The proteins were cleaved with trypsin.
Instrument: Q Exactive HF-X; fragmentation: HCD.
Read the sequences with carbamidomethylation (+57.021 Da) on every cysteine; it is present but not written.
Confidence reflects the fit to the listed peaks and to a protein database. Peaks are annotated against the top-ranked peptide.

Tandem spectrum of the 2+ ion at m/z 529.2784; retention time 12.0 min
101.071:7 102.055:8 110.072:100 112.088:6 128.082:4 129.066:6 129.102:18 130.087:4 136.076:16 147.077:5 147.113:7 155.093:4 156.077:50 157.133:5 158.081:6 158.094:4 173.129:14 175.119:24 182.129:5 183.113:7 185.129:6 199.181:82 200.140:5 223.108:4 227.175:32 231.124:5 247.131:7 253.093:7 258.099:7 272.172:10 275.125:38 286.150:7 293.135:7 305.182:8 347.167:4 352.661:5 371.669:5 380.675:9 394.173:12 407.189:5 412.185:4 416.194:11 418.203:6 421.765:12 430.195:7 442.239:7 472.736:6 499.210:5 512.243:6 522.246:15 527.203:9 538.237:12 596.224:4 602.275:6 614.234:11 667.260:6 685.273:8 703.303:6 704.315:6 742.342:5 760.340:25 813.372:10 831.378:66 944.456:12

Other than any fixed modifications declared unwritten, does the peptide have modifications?
Negative.

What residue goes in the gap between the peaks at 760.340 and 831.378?
Between the peaks lies a gap of 71.038, matching alanine (A), for which the residue mass is 71.037.

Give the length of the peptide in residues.
A total of 10 residues.

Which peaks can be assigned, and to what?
{"147.113": "y1 +K", "305.182": "y3 +SA", "442.239": "y4 +H", "602.275": "y5 +C", "760.340": "y7 +GT", "380.675": "y7^2", "831.378": "y8 +A", "416.194": "y8^2", "944.456": "y9 +L", "472.736": "y9^2", "227.175": "b2 +IL", "129.102": "y1-H2O", "130.087": "y1-NH3", "200.140": "y2-H2O", "371.669": "y7-H2O^2", "813.372": "y8-H2O", "407.189": "y8-H2O^2", "199.181": "a2", "101.071": "internal AG-CO", "129.066": "internal AG", "157.133": "internal LA-CO", "185.129": "internal LA", "110.072": "imm H"}

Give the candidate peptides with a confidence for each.
ILAGTCHSAK
Conf.: very high